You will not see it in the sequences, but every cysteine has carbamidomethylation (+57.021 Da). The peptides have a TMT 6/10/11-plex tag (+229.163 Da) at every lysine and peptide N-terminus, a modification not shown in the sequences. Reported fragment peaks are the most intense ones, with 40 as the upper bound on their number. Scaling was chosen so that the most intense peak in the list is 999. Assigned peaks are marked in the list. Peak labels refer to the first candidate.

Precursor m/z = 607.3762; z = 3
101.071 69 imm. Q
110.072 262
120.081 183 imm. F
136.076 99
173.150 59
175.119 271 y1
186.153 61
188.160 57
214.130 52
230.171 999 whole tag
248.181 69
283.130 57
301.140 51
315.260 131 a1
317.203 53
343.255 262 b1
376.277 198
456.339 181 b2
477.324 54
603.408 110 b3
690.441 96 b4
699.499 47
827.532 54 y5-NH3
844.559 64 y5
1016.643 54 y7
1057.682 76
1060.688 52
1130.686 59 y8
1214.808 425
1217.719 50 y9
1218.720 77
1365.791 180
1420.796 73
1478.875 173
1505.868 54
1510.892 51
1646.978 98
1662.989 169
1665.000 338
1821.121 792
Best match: LLFSNTAAQKLR
How sure: confident
Modifications: only the fixed ones
Organism: Homo sapiens
Residues whose order the peaks leave open: T6-A7, A8-L11

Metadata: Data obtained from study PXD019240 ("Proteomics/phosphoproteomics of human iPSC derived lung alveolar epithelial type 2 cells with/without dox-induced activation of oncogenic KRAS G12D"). Sample organism: Homo sapiens. Recorded for this sample: strain: iPSC line with NKX2-1 GFP and SFTPC tdTomato reporters; material: iPSC-derived alveolar epithelial type 2 cells; genotype: doxycycline-inducible KRAS G12D in AAVS1; extract: whole proteome; tmt mix: doxycycline vs vehicle. Proteolytic enzyme: trypsin. Measurements were performed with Q Exactive HF-X as the instrument. Peaks come from MaxQuant's processed lists, in which most multiply charged fragments are given as 1+.